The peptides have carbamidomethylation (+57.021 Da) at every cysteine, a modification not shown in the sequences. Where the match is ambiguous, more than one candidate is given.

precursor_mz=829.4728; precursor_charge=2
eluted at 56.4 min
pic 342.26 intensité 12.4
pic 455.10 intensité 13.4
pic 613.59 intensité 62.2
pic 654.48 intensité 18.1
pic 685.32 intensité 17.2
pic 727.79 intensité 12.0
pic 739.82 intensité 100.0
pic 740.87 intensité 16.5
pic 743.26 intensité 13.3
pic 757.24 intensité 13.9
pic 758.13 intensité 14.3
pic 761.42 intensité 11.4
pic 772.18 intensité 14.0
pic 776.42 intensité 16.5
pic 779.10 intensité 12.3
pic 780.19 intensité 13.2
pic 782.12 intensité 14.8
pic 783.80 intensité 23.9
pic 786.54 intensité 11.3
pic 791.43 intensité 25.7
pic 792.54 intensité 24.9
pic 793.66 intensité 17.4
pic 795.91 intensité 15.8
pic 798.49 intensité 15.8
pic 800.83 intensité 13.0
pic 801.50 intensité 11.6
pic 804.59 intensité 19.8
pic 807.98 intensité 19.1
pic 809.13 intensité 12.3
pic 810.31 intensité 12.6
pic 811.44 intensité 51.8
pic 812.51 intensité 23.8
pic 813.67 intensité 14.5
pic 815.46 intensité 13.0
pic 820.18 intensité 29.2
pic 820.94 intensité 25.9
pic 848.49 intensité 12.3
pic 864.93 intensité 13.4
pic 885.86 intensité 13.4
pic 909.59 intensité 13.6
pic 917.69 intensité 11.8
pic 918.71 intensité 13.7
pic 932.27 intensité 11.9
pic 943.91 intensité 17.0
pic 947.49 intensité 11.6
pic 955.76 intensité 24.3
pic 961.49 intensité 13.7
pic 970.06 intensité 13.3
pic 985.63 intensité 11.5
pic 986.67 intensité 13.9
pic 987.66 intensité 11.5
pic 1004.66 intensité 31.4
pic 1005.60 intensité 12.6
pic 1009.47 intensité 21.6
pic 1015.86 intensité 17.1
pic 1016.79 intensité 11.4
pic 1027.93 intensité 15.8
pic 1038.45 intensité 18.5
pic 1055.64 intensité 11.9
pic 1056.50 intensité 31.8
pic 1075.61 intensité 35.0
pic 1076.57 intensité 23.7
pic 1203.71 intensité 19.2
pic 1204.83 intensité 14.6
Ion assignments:
947.49,y9
1004.66,y10
1075.61,y11
1203.71,y12
342.26,b3
654.48,b6
1005.60,y10 M+1
1076.57,y11 M+1
1204.83,y12 M+1
Suggested sequence: IEVIKAGDLGVDLTSK
Estimated confidence: 0.90
PTMs: none | Chemical formula: C73H128N18O25 | Error: +0.8 ppm | Matched intensity: 15% | Backbone bonds with an ion: 5 of 15 | Protein match: Electron transfer flavoprotein subunit beta (Etfb, Q68FU3) | Protein positions: 206-221 | Taxon: Rattus norvegicus

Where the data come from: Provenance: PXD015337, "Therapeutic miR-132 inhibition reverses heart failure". The sample was taken from Rattus norvegicus. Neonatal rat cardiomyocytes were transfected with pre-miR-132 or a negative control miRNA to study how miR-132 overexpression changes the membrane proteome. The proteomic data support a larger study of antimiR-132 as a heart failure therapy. Recorded for this sample: material: neonatal rat cardiomyocytes, membrane protein fraction. The protease used was trypsin. Which instrument? Orbitrap Fusion Lumos. MS2 resolution: low (0.5 m/z tolerance).